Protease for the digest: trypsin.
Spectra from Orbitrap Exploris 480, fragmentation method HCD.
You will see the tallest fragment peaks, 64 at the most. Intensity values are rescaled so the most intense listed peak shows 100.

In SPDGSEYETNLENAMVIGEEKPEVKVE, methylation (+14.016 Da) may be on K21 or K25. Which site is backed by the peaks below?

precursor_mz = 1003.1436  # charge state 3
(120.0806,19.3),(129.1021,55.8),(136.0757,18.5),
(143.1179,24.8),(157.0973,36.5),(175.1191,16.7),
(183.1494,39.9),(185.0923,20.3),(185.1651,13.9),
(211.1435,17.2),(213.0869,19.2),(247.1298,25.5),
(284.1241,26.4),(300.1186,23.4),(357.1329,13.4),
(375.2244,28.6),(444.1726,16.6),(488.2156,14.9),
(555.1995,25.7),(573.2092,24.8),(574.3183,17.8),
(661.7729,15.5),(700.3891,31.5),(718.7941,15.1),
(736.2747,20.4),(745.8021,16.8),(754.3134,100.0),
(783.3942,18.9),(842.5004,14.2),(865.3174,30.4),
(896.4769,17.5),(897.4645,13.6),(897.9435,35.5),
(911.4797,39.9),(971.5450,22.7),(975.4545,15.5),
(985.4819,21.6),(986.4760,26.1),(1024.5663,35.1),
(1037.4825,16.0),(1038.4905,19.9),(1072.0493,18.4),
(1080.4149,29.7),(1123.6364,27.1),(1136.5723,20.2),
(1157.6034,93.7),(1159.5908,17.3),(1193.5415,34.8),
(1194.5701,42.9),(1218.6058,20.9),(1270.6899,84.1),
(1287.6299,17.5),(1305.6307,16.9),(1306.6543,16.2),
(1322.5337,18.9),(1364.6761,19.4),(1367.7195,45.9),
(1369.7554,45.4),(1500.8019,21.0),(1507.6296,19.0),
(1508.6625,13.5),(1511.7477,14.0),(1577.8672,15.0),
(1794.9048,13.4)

The modification is placed on K21, which gives SPDGSEYETNLENAMVIGEEK(me)PEVKVE. Compatible with y_3 at 375.2244 and y_6 at 700.3891: K21. Not compatible: K25.

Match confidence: good
Fragment annotation:
* 247.13 = y_2 +VE
* 375.22 = y_3 +K
* 700.39 = y_6 +PEV
* 842.50 = y_7 +K(me)
* 971.55 = y_8 +E
* 1157.60 = y_10 +GE
* 1270.69 = y_11 +I
* 1369.76 = y_12 +V
* 1500.80 = y_13 +M
* 1072.05 = y_19²⁺
* 1136.57 = y_20²⁺ +E
* 185.09 = b_2 +SP
* 300.12 = b_3 +D
* 444.17 = b_5 +GS
* 573.21 = b_6 +E
* 736.27 = b_7 +Y
* 865.32 = b_8 +E
* 1080.41 = b_10 +TN
* 1322.53 = b_12 +LE
* 1507.63 = b_14 +NA
* 555.20 = b_6-H2O
* 157.10 = a_2
* 213.09 = internal PD
* 136.08 = imm. Y